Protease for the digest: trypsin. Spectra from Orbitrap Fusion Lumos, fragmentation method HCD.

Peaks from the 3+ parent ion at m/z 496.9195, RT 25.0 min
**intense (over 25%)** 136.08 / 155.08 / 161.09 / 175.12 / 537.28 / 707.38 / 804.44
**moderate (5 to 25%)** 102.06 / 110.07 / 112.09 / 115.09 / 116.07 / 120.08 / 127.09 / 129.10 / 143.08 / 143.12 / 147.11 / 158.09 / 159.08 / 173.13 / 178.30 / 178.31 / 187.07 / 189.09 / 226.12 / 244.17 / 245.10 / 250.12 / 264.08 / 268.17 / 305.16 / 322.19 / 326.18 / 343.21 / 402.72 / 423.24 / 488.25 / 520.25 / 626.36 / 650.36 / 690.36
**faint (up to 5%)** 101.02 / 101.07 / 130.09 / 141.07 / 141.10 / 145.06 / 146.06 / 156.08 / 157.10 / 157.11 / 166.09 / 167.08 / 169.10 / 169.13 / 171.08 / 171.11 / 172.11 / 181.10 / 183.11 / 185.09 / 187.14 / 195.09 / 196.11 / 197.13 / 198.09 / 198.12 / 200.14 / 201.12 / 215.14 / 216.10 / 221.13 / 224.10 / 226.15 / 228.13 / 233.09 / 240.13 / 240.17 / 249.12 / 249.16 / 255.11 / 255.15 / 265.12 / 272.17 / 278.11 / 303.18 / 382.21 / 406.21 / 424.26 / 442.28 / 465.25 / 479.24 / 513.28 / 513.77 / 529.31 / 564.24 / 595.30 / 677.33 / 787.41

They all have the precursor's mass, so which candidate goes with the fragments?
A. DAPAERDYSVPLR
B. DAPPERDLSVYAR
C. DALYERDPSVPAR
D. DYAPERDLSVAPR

Answer: C (DALYERDPSVPAR). Match counts for b and y ions: 2 for A, 2 for B, 9 for C and 6 for D.

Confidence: 0.99
Fragment annotation:
| m/z | ion |
|---|---|
| 175.12 | y1 |
| 343.21 | y3 |
| 172.11 | y3++ |
| 442.28 | y4 |
| 529.31 | y5 |
| 626.36 | y6 |
| 513.77 | y9++ |
| 595.30 | y10++ |
| 187.07 | b2 |
| 157.11 | y1-H2O |
| 158.09 | y1-NH3 |
| 326.18 | y3-NH3 |
| 159.08 | a2 |
| 102.06 | Imm-E |
| 112.09 | Imm-R-NH3 |
| 136.08 | Imm-Y |